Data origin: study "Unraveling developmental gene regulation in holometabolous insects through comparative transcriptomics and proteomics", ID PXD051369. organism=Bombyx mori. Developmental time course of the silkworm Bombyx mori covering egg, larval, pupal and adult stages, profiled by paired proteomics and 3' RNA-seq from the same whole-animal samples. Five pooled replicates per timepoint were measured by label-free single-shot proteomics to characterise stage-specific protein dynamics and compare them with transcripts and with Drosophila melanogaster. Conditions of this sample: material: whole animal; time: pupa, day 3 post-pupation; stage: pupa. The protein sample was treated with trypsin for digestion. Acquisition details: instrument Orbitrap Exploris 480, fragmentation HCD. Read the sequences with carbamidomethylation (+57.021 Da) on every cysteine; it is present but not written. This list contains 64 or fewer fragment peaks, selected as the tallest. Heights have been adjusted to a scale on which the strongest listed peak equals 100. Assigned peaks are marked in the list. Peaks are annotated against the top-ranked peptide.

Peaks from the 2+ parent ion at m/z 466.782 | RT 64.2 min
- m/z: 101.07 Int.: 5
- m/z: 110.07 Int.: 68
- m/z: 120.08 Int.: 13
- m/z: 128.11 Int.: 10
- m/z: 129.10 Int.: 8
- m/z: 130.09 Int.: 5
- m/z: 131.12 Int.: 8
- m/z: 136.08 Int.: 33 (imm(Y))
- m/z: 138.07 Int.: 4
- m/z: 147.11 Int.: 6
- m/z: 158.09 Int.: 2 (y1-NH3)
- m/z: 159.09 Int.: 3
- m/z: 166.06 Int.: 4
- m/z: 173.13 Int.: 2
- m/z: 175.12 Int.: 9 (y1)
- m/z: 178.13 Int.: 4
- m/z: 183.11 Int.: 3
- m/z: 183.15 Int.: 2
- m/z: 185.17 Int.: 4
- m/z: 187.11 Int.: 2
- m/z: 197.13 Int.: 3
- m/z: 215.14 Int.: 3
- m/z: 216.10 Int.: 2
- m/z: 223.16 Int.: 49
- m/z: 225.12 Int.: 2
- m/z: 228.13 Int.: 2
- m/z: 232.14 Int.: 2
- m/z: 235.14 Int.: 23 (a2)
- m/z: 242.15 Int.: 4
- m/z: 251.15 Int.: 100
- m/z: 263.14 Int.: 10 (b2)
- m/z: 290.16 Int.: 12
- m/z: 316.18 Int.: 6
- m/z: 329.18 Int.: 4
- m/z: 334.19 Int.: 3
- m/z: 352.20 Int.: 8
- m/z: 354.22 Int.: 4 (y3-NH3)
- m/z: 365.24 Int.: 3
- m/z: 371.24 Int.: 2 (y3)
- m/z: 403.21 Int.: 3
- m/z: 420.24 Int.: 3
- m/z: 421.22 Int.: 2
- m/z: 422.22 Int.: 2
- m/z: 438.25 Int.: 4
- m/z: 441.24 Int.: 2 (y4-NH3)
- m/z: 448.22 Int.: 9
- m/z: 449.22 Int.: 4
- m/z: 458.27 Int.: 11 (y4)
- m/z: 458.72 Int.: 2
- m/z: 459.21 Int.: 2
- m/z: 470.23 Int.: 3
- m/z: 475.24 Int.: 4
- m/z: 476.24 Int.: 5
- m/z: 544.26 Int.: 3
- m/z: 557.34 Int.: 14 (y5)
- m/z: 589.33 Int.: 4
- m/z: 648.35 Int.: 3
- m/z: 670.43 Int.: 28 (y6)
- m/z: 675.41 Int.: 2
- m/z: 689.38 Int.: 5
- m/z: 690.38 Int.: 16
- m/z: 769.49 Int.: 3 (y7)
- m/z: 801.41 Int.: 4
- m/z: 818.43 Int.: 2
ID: YVIVSPVR
Certainty: 0.99
Calculated mass: 931.5491 Da
Explained intensity: 25%
Backbone bonds with an ion: 6 of 7
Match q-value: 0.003
Neutral mass: 931.549 Da
Cleavage: one end was not made by the enzyme
Residues whose order the peaks leave open: P6-V7